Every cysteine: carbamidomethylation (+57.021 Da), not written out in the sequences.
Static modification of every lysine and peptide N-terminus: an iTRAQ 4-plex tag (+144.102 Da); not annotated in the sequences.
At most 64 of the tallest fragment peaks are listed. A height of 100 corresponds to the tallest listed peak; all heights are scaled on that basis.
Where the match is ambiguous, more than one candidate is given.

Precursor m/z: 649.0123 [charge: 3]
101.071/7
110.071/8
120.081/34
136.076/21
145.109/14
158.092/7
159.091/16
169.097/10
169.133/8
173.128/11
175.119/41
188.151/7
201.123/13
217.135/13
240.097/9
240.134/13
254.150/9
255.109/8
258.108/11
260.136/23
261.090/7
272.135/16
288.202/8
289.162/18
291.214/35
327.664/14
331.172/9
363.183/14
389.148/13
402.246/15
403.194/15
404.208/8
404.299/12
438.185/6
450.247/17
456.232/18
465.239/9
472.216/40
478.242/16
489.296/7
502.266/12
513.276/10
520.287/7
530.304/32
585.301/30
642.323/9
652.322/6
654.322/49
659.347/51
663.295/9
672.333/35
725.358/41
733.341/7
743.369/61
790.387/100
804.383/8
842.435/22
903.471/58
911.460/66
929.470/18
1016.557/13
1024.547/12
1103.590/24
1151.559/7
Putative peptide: DPDLSAVSLLMEQINR
Est. probability: 99%
Alternatives: none close
Modified residues: only the fixed ones
Elemental formula: C80[13C]3H141N22[15N]O28S
Precursor error: +2.2 ppm
Cleavages seen: 14 of 15
Protein: Deoxyribonuclease-1-like 2 (Dnase1l2, Q9D1G0)
Species: Mus musculus
Measured neutral mass: 1944.015 Da
Order taken from the database: P2-D3
Interpreted peaks: 790.387 y6+, 911.460 b8-H2O+, 743.369 b6+, 903.471 y7+, 659.347 y5+, 654.322 b5-H2O+, 725.358 b6-H2O+, 175.119 y1+, 472.216 b3+, 672.333 b5+, 530.304 y4+, 585.301 b4+, 1103.590 y9+, 260.136 b1+, 842.435 b7+, 289.162 y2+, 929.470 b8+, 272.135 y2-NH3+, 402.246 y3+, 145.109 whole tag, 1016.557 y8+, 201.123 LS internal, 389.148 MEQ internal, 1024.547 b9-H2O+, 173.128 LS-CO internal, 258.108 EQ internal, 513.276 y4-NH3+, 240.097 EQ-H2O internal, 642.323 y5-NH3+, 261.090 ME internal, 101.071 Imm-Q, 158.092 y1-NH3+

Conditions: Sample origin: Mus musculus. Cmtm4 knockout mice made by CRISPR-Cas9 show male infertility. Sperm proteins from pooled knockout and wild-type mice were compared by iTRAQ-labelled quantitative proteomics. Conditions of this sample: material: sperm; itraq mix: Cmtm4 knockout and wild type. Enzymatic digestion was performed using trypsin. Data were collected on Q Exactive.